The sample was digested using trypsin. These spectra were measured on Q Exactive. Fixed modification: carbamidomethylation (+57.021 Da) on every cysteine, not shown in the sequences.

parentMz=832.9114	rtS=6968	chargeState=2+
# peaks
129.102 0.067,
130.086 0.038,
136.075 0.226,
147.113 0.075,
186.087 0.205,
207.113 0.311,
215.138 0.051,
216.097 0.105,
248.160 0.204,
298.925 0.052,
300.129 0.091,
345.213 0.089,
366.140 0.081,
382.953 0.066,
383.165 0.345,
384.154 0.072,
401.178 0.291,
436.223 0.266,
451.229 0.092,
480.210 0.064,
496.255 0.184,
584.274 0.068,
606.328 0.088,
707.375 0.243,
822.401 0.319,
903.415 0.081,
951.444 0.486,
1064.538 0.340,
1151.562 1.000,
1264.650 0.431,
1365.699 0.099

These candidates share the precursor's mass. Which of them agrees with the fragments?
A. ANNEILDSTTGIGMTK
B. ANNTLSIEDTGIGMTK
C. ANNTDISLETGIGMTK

Result: B, ANNTLSIEDTGIGMTK.

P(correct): 0.99
Marked peaks: 147.113 = y1, 248.160 = y2, 436.223 = y4, 606.328 = y6, 707.375 = y7, 822.401 = y8, 951.444 = y9, 1064.538 = y10, 1151.562 = y11, 1264.650 = y12, 1365.699 = y13, 186.087 = b2, 300.129 = b3, 401.178 = b4, 129.102 = y1-H2O, 130.086 = y1-NH3, 383.165 = b4-H2O, 384.154 = b4-NH3, 496.255 = b5-H2O, 584.274 = b6-NH3, 215.138 = TL internal, 216.097 = NT internal